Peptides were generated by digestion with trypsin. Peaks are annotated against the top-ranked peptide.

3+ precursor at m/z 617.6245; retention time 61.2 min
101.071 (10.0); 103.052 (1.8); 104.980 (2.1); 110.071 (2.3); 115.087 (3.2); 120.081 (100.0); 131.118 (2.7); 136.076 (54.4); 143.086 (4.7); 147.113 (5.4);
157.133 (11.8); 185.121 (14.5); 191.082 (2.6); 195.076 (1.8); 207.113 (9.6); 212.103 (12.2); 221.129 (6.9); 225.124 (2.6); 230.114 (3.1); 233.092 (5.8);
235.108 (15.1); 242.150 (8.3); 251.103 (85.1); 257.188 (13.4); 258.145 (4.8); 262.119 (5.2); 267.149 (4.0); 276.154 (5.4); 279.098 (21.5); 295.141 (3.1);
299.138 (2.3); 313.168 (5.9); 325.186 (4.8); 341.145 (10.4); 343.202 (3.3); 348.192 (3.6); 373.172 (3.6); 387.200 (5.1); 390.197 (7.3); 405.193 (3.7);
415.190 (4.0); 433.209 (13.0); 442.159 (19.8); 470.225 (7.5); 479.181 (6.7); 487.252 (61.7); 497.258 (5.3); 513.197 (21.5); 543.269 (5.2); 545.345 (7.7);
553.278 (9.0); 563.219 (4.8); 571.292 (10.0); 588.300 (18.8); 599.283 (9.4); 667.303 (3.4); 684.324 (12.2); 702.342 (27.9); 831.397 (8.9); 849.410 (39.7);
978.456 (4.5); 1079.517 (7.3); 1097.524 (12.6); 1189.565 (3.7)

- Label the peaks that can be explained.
  y1 +K 147.113, y2 +E 276.154, y3 +N 390.197, y4 +P 487.252, y5 +T 588.300, y6 +N 702.342, y7 +F 849.410, y9 +TF 1097.524, b2 +DY 279.098, b3 +Y 442.159, b4 +A 513.197, y2-H2O 258.145, y3-NH3 373.172, y4-NH3 470.225, y6-H2O 684.324, y7-H2O 831.397, y8-H2O 978.456, y9-H2O 1079.517, a2 251.103, internal YA-CO 207.113, internal PN 212.103, internal QT 230.114, internal YA 235.108, internal LQ 242.150, internal FN 262.119, internal PNE 341.145, internal YAL 348.192, imm(Q) 101.071, imm(F) 120.081, imm(Y) 136.076

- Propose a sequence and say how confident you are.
  DYYALQTFFNTPNEK
Estimated confidence: high
Not ruled out: nothing close

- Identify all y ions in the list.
  y1, y2, y3, y4, y5, y6, y7 and y9.